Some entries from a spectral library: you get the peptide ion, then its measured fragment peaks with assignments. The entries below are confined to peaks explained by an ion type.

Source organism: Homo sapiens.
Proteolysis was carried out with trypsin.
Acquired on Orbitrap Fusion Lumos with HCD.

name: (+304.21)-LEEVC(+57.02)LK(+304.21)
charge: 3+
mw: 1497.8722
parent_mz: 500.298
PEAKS
241.081 <3> (internal EE-H2O)
246.127 <16> (internal C(+57.02)L-CO)
259.092 <1> (internal EE)
260.106 <2> (internal VC(+57.02))
274.122 <1> (internal C(+57.02)L)
282.705 <1> (y(2)++)
305.214 <7> (whole tag)
362.721 <2> (y(3)++)
390.303 <4> (a(1)+)
418.298 <21> (b(1)+)
451.320 <82> (y(1)+)
519.346 <3> (a(2)+)
547.341 <34> (b(2)+)
564.404 <41> (y(2)+)
648.388 <14> (a(3)+)
658.373 <2> (b(3)-H2O+)
676.383 <100> (b(3)+)
707.409 <1> (y(3)-NH3+)
724.434 <23> (y(3)+)
747.457 <8> (a(4)+)
757.440 <2> (b(4)-H2O+)
775.451 <31> (b(4)+)
907.487 <3> (a(5)+)
935.482 <7> (b(5)+)
How sure: 0.99

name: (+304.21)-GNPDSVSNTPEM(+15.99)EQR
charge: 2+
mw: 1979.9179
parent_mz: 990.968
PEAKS
175.118 <23> (y(1)+)
303.177 <44> (y(2)+)
305.214 <11> (whole tag)
362.235 <27> (b(1)+)
448.283 <27> (a(2)+)
476.278 <100> (b(2)+)
515.257 <21> (y(4)-CH4SO+)
688.358 <67> (b(4)+)
741.351 <21> (y(6)-CH4SO+)
775.390 <20> (b(5)+)
805.350 <15> (y(6)+)
842.398 <9> (y(7)-CH4SO+)
846.463 <8> (a(6)+)
847.467 <8> (a(6)+ isotope)
856.450 <8> (b(6)-H2O+)
874.457 <21> (b(6)+)
958.966 <35> (precursor-CH4SO++)
961.488 <9> (b(7)+)
1043.473 <17> (y(9)-CH4SO+)
1075.532 <16> (b(8)+)
1076.536 <17> (b(8)+ isotope)
1107.472 <11> (y(9)+)
1108.472 <12> (y(9)+ isotope)
1142.541 <9> (y(10)-CH4SO+)
1143.542 <11> (y(10)-CH4SO+ isotope)
1176.579 <21> (b(9)+)
1177.582 <27> (b(9)+ isotope)
1229.574 <44> (y(11)-CH4SO+)
1293.570 <15> (y(11)+)
1441.651 <17> (y(13)-CH4SO+)
How sure: 0.99

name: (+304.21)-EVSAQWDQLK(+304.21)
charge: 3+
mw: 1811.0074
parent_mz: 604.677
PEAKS
159.092 <41> (imm(W))
244.093 <3> (internal DQ)
302.113 <5> (internal WD)
305.214 <7> (whole tag)
406.262 <5> (a(1)+)
430.172 <5> (internal QWD)
434.257 <13> (b(1)+)
451.320 <100> (y(1)+)
533.326 <14> (b(2)+)
564.404 <52> (y(2)+)
602.347 <16> (b(3)-H2O+)
620.358 <22> (b(3)+)
663.399 <4> (a(4)+)
673.383 <5> (b(4)-H2O+)
675.436 <10> (y(3)-NH3+)
691.394 <28> (b(4)+)
692.463 <10> (y(3)+)
791.458 <7> (a(5)+)
807.489 <13> (y(4)+)
819.453 <56> (b(5)+)
993.563 <3> (y(5)+)
1120.558 <6> (b(7)+)
How sure: 0.99

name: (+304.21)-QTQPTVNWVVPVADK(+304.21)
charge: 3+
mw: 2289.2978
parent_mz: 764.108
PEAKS
159.092 <39> (imm(W))
169.133 <23> (internal VP-CO)
171.113 <3> (internal VA)
181.097 <5> (internal PT-H2O)
197.128 <7> (internal VP)
199.107 <3> (internal PT)
268.165 <4> (internal PVA)
273.134 <8> (internal NW-CO)
301.129 <7> (internal NW)
305.214 <5> (whole tag)
383.192 <3> (internal PVAD)
400.198 <9> (internal VNW)
412.219 <18> (internal PTVN)
417.256 <19> (y(5)++)
433.273 <11> (b(1)+)
451.320 <28> (y(1)+)
466.791 <4> (y(6)++)
534.321 <9> (b(2)+)
566.347 <20> (y(2)+)
598.298 <4> (internal PTVNW)
634.385 <6> (a(3)+)
637.384 <48> (y(3)+)
644.369 <7> (b(3)-H2O+)
662.380 <79> (b(3)+)
736.452 <11> (y(4)+)
815.496 <3> (y(5)-H2O+)
833.505 <100> (y(5)+)
842.468 <9> (b(5)-H2O+)
860.479 <14> (b(5)+)
931.557 <4> (a(6)+)
932.573 <18> (y(6)+)
941.536 <5> (b(6)-H2O+)
959.547 <24> (b(6)+)
1031.641 <5> (y(7)+)
1045.595 <3> (a(7)+)
1073.590 <51> (b(7)+)
1259.669 <8> (b(8)+)
1358.739 <6> (b(9)+)
1457.806 <3> (b(10)+)
How sure: 0.99

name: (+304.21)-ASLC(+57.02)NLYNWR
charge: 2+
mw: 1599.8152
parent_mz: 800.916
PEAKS
136.076 <33> (imm(Y))
158.092 <22> (y(1)-NH3+)
159.092 <32> (imm(W))
175.119 <100> (y(1)+)
305.215 <34> (whole tag)
344.172 <29> (y(2)-NH3+)
348.257 <24> (a(1)+)
361.198 <42> (y(2)+)
376.252 <65> (b(1)+)
458.214 <37> (y(3)-NH3+)
463.284 <44> (b(2)+)
475.241 <19> (y(3)+)
576.368 <45> (b(3)+)
638.304 <26> (y(4)+)
736.399 <21> (b(4)+)
751.388 <18> (y(5)+)
848.405 <14> (y(6)-NH3+)
850.442 <72> (b(5)+)
865.434 <19> (y(6)+)
963.526 <55> (b(6)+)
964.528 <57> (b(6)+ isotope)
1025.463 <26> (y(7)+)
1126.588 <17> (b(7)+)
1138.545 <14> (y(8)+)
1225.578 <18> (y(9)+)
1240.634 <14> (b(8)+)
How sure: 0.99